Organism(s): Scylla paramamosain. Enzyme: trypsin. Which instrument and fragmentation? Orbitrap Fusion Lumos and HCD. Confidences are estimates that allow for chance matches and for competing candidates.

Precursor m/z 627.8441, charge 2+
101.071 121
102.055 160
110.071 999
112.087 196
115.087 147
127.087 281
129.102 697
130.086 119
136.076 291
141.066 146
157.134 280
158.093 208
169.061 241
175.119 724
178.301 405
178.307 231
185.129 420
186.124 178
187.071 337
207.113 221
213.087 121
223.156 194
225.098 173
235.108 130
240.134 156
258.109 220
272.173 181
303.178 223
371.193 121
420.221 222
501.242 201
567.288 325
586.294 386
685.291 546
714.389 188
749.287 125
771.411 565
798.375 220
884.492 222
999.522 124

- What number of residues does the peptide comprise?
  Residues: 12.

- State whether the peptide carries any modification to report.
  No, none to report.

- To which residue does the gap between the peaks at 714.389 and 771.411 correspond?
  Gap of 57.022 observed, consistent with residue mass 57.021 for glycine (G).

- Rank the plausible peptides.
  LAADIGKGPEQR [high, 99%]

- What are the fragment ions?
  175.12 -> y1, 303.18 -> y2, 586.29 -> y5, 714.39 -> y6, 771.41 -> y7, 884.49 -> y8, 999.52 -> y9, 185.13 -> b2, 371.19 -> b4, 158.09 -> y1-NH3, 157.13 -> a2, 258.11 -> internal AAD, 101.07 -> immonium Q, 102.06 -> immonium E, 112.09 -> immonium R-NH3

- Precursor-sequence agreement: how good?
  Calculation gives m/z 627.8437, hence an error of +0.7 ppm.